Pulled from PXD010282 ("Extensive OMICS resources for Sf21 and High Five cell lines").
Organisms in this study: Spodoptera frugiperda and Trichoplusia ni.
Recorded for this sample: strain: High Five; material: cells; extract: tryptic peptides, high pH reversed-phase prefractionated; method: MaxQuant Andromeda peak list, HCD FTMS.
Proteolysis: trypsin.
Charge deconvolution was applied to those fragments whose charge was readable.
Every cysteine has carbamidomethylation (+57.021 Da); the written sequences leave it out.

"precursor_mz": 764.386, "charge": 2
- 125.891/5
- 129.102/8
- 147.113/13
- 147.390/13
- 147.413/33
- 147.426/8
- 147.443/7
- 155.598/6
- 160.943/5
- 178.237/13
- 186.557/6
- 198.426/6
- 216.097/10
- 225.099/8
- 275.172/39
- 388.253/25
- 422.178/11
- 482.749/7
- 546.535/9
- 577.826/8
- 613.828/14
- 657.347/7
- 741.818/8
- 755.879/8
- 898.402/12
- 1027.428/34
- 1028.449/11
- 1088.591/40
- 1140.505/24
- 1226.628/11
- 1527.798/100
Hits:
  NTSHSEIEEIIGAK 99%
Mods: none
Molecular formula: C64H106N18O25
Monoisotopic mass: 1526.7577 Da
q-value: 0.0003
From protein: Uncharacterized protein LOC113507617 (LOC113507617, A0A7E5X1D7)
Location: 931-944
Taxon: Trichoplusia ni
Neutral mass: 1526.757 Da
Peak labels:
147.113  y1
275.172  y3
388.253  y4
1088.591  y10
216.097  b2
898.402  b8
1027.428  b9
1140.505  b10
129.102  y1-H2O
422.178  b4-H2O
755.879  precursor-NH3²⁺
225.099  internal SH